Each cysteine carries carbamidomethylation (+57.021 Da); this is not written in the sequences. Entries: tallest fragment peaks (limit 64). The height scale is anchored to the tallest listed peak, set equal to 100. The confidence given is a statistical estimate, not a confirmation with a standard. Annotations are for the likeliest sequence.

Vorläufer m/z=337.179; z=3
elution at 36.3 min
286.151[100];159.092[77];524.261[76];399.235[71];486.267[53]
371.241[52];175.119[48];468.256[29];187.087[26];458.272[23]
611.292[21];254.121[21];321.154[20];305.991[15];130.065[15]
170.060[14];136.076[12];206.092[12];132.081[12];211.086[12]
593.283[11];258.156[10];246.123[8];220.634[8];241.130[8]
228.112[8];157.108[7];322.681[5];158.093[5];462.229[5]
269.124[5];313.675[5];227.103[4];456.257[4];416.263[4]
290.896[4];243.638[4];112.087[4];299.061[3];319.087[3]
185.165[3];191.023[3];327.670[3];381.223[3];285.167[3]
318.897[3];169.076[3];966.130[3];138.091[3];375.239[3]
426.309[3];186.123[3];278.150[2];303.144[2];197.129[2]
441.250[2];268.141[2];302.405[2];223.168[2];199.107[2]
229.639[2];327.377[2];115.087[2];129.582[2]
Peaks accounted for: 175.119 [y1 +R], 524.261 [y3 +WY], 611.292 [y4 +S], 286.151 [b2 +RE], 399.235 [b3 +L], 486.267 [b4 +S], 243.638 [b4^2+], 157.108 [y1-H2O], 158.093 [y1-NH3], 321.154 [y2-NH3], 254.121 [y3-NH3^2+], 593.283 [y4-H2O], 268.141 [b2-H2O], 269.124 [b2-NH3], 381.223 [b3-H2O], 468.256 [b4-H2O], 327.670 [b5-H2O^2+], 258.156 [a2], 371.241 [a3], 458.272 [a4], 112.087 [imm(R-NH3)], 136.076 [imm(Y)], 159.092 [imm(W)]
Proposed sequence: RELSWYR (confidence 0.95)
Backbone bonds with an ion: 4 of 6
Species: Homo sapiens
Measured neutral mass: 1008.515 Da
Residues whose order the peaks leave open: R1-E2, W5-Y6

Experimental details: Sample origin: Homo sapiens. The peptides come from proteins digested with trypsin. The fragmentation method was HCD.